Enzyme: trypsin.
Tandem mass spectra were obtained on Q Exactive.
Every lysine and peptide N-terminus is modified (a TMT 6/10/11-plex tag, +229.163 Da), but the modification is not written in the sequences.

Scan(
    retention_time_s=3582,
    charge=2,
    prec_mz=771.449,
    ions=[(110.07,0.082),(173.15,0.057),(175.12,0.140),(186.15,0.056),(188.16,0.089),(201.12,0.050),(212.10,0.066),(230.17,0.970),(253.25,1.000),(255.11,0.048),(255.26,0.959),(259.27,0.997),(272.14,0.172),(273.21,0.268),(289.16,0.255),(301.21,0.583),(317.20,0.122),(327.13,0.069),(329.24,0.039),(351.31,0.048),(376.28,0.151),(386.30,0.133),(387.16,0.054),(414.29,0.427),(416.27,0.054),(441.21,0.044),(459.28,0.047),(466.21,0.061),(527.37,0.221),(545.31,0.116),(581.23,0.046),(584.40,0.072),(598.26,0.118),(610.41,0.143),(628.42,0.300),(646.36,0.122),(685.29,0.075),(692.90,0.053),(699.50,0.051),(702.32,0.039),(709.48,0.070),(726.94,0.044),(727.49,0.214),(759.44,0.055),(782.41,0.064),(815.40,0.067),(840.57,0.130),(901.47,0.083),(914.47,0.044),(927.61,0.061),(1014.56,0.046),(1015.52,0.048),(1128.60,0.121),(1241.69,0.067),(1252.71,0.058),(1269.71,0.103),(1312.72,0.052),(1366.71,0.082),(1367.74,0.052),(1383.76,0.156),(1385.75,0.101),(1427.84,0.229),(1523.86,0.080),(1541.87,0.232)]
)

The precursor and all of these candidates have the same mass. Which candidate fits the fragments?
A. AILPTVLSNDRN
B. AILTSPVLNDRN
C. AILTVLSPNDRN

(C)
Ion matches (b and y): 7 for A, 9 for B and 14 for C.

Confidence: confident
Identified fragments: cleaved tag at 230.17 | y2-NH3 at 272.14 | a1 at 273.21 | y2 at 289.16 | b1 at 301.21 | PND internal at 327.13 | a2 at 386.30 | y3-NH3 at 387.16 | b2 at 414.29 | b3 at 527.37 | y5-NH3 at 598.26 | b4-H2O at 610.41 | b4 at 628.42 | y6-NH3 at 685.29 | a5 at 699.50 | y6 at 702.32 | b5-H2O at 709.48 | b5 at 727.49 | y7 at 815.40 | b6 at 840.57 | y8 at 914.47 | b7 at 927.61 | y9 at 1015.52 | y10 at 1128.60 | y11 at 1241.69